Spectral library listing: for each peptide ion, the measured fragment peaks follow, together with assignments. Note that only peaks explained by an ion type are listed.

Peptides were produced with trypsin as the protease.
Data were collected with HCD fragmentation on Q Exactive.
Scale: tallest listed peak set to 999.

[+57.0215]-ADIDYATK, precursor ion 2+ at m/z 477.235
74.061 55 imm. T
84.082 158 imm. K-NH3
86.097 499 imm. L/I
101.072 999 a1
129.103 180 y1-H2O
130.086 84 y1-NH3
136.076 82 imm. Y
147.113 156 y1
155.082 18 int. AT-H2O
173.093 14 int. AT
201.124 38 int. DI-CO
216.098 198 a2
229.118 35 int. DI
230.150 40 y2-H2O
235.110 50 int. YA
244.093 341 b2
248.161 151 y2
279.098 16 int. DY
319.198 137 y3
344.146 36 int. DID
350.135 30 int. DYA
392.183 14 int. IDY
472.206 32 b4
482.261 219 y4
507.210 11 int. DIDY
579.273 14 y5-H2O
597.289 327 y5
692.359 30 y6-H2O
710.373 408 y6
807.384 32 y7-H2O
825.398 242 y7
Match confidence: probable